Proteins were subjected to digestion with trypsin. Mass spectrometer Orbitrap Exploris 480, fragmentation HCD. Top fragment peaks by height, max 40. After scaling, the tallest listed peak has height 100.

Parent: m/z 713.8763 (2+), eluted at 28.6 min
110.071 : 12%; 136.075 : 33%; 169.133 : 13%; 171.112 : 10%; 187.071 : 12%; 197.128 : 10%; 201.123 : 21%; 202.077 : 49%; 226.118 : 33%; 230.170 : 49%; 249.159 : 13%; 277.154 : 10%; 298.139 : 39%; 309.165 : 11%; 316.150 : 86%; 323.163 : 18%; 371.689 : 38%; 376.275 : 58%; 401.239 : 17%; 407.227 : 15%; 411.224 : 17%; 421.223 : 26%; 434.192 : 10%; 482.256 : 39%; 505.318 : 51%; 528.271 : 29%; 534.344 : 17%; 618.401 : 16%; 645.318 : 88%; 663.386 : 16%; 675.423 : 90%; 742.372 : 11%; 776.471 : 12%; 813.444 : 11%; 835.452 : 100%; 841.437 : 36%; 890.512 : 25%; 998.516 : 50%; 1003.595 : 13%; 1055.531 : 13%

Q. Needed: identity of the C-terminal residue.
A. K = lysine.

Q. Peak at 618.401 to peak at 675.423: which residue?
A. The peaks are 57.022 apart, matching glycine (G) with residue mass 57.021.

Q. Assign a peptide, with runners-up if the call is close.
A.
1. LSDLYC[Carbamidomethyl]GLEK[TMT6plex], probability 99%

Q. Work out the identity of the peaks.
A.
imm. Y	136.075
internal GL	171.112
b2+	201.123
intact tag	230.170
internal LY-CO	249.159
internal LY	277.154
b3-H2O+	298.139
b3+	316.150
y1+	376.275
b4-H2O+	411.224
y2+	505.318
y3+	618.401
y4+	675.423
y5+	835.452
y6+	998.516

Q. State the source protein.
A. Exonuclease (AOB46_20425, A0A0N0IU74, Chryseobacterium indologenes), residues 121 to 130.

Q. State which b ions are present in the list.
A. b2 and b3.

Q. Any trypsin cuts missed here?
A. No.

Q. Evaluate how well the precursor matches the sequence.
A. The calculated value is m/z 713.8761, and the resulting error is +0.3 ppm.